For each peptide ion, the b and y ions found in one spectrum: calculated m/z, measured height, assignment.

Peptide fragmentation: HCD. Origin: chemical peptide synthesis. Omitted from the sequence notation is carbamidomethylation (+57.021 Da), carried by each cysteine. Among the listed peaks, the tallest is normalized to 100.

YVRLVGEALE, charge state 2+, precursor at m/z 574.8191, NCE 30
148.060 49 y1
261.145 29 y2
263.139 2 b2
332.182 3 y3
409.232 7 b7++
419.240 4 b3
444.751 9 b8++
532.324 3 b4
631.393 12 b5
688.414 4 b6
817.457 39 b7
886.499 5 y8
888.494 100 b8
1001.578 29 b9

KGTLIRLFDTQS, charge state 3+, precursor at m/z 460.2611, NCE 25
106.050 58 y1
186.124 1 b2
234.108 4 y2
335.224 6 b6++
391.766 7 b7++
400.255 3 b4
465.300 30 b8++
522.814 76 b9++
573.338 100 b10++
637.367 68 b11++

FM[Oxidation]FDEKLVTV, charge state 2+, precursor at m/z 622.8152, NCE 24
118.086 8 y1
219.134 100 y2
295.111 45 b2
318.202 5 y3
442.180 8 b3
464.218 8 b7++
513.752 16 b8++
549.281 9 y9++
557.206 6 b4
559.381 4 y5
564.276 39 b9++
686.249 10 b5
688.424 7 y6
803.451 14 y7
814.344 6 b6
927.428 22 b7
950.519 76 y8
1026.496 88 b8
1097.555 3 y9
1127.544 11 b9

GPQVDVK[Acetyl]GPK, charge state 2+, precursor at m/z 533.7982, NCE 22
155.081 22 b2
244.166 5 y2
283.140 36 b3
301.187 34 y3
382.208 39 b4
456.761 19 y8++
471.293 17 y4
497.235 13 b5
505.287 28 y9++
570.361 19 y5
596.304 7 b6
685.388 100 y6
766.409 21 b7
784.456 98 y7
823.431 3 b8
912.515 38 y8

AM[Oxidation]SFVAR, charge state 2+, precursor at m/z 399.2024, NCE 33
175.119 69 y1
219.080 6 b2
246.156 15 y2
345.224 22 y3
492.293 41 y4
579.325 100 y5

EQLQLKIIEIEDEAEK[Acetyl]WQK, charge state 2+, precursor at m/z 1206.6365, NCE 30
258.108 62 b2
275.171 35 y2
371.193 53 b3
461.251 70 y3
499.251 59 b4
612.335 60 b5
631.356 72 y4
740.430 20 b6
760.399 33 y5
831.436 29 y6
853.514 100 b7
900.973 8 y14++
957.515 8 y15++
960.479 42 y7
966.598 56 b8
1021.544 7 y16++
1075.505 35 y8
1078.086 8 y17++
1095.641 18 b9
1204.548 52 y9
1208.725 19 b10
1317.632 36 y10
1446.675 58 y11
1452.794 11 b12
1559.759 64 y12
1672.843 51 y13
1800.938 23 y14
1914.022 7 y15

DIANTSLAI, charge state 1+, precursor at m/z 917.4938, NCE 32
132.102 11 y1
203.139 13 y2
229.118 100 b2
300.155 53 b3
414.198 32 b4
515.246 43 b5
602.278 23 b6
715.362 5 b7
786.399 5 b8

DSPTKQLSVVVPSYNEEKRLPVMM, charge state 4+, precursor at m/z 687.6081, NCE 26
150.058 5 y1
203.066 5 b2
281.099 1 y2
429.222 4 b8++
477.220 2 y4
478.756 7 b9++
528.290 12 b10++
531.930 17 y13+++
564.953 3 y14+++
577.824 3 b11++
705.349 1 y11++
748.865 2 y12++
770.404 2 b7
797.392 100 y13++
846.926 21 y14++
849.122 7 y22+++
857.436 6 b8
896.460 18 y15++
945.994 5 y16++
956.505 12 b9
989.510 2 y17++
1055.573 7 b10
1154.642 1 b11

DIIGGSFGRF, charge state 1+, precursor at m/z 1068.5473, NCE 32
229.118 16 b2
342.202 6 b3
526.277 6 y4
543.277 10 b6
727.352 6 y7
840.436 6 y8
903.468 28 b9
953.520 100 y9

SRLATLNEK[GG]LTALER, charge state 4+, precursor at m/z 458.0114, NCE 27
175.119 16 y1
209.126 8 y3++
244.140 6 b2
244.645 8 y4++
265.158 4 b5++
295.169 6 y5++
304.162 38 y2
321.700 3 b6++
357.224 9 b3
417.246 85 y3
428.262 37 b4
443.243 5 b8++
447.921 3 b11+++
472.780 15 y7++
488.283 85 y4
529.309 100 b5
537.301 14 y8++
564.312 16 b9++
589.330 88 y5
594.323 30 y9++
620.854 7 b10++
642.393 38 b6
650.865 7 y10++
671.378 6 b11++
702.414 36 y6
706.896 5 b12++
756.436 16 b7
885.479 15 b8
944.552 8 y7

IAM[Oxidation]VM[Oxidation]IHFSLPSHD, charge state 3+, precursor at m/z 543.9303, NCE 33
134.045 17 y1
185.128 69 b2
271.104 67 y2
332.164 9 b3
358.136 17 y3
455.188 100 y4
470.220 15 y8++
526.762 7 y9++
568.273 17 y5
578.268 5 b5
600.279 21 y10++
649.814 37 y11++
655.305 33 y6
723.331 40 y12++
758.850 44 y13++
802.373 30 y7
939.432 25 y8
1052.516 11 y9
1062.511 7 b9
1199.551 4 y10

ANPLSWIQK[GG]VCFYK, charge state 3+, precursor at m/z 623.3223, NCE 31
147.113 16 y1
186.087 57 b2
283.140 3 b3
310.176 13 y2
396.224 2 b4
457.245 10 y3
479.744 9 y6++
543.774 5 y7++
600.316 15 y8++
617.275 37 y4
693.355 8 y9++
716.344 29 y5
736.871 30 y10++
793.413 13 y11++
841.940 100 y12++
958.482 28 y6
1086.540 24 y7
1199.624 13 y8
1385.703 4 y9
1472.735 7 y10

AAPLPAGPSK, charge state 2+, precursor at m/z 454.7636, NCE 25
143.081 8 b2
240.134 4 b3
278.658 8 y6++
353.218 2 b4
383.727 100 y8++
388.219 1 y4
419.245 3 y9++
556.309 66 y6
669.393 4 y7
766.446 22 y8

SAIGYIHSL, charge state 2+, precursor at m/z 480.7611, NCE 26
110.071 3 immonium H
132.102 2 y1
159.076 27 b2
219.134 2 y2
272.160 9 b3
329.182 3 b4
356.193 24 y3
401.727 32 y7++
469.277 10 y4
632.340 15 y5
689.362 100 y6
802.446 39 y7
873.483 2 y8